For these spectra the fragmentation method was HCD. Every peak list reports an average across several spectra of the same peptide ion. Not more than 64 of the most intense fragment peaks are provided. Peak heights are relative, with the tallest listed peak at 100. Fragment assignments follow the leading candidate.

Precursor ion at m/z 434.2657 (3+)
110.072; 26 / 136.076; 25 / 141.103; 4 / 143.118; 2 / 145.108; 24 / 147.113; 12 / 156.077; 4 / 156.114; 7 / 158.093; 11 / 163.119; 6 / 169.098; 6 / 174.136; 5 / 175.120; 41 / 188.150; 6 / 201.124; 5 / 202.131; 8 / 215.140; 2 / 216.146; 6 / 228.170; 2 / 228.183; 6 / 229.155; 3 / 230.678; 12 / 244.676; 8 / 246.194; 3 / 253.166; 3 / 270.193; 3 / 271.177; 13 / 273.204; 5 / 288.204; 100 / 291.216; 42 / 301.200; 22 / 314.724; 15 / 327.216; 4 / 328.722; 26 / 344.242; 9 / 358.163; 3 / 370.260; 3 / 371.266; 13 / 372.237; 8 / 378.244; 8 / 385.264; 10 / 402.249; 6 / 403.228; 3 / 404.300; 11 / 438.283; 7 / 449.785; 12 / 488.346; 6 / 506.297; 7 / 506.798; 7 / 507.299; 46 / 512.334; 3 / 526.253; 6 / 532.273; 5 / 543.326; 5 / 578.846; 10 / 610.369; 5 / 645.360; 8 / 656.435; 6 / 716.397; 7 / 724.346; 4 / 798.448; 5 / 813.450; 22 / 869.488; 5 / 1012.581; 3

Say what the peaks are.
* 141.103 = internal-PA-CO
* 145.108 = cleaved tag
* 158.093 = y1-NH3
* 169.098 = internal-PA
* 175.120 = y1
* 188.150 = a1
* 216.146 = b1
* 244.676 = b2^2
* 270.193 = y2-H2O
* 271.177 = y2-NH3
* 288.204 = y2
* 328.722 = b4^2
* 358.163 = internal-LED
* 370.260 = internal-K[iTRAQ4plex]P
* 385.264 = b5^2
* 403.228 = y3
* 449.785 = b6^2
* 488.346 = b2
* 507.299 = b7^2
* 526.253 = internal-PALED
* 532.273 = y4
* 543.326 = y8^2
* 645.360 = y5
* 656.435 = b4
* 716.397 = y6
* 813.450 = y7

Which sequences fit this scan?
1. [iTRAQ4plex]-AK[iTRAQ4plex]PALEDLR [99%]

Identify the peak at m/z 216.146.
The ion observed at m/z 216.146 is b1. It represents the first residue (A), charge 1+.

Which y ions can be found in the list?
y1, y2, y3, y4, y5, y6, y7 and y8.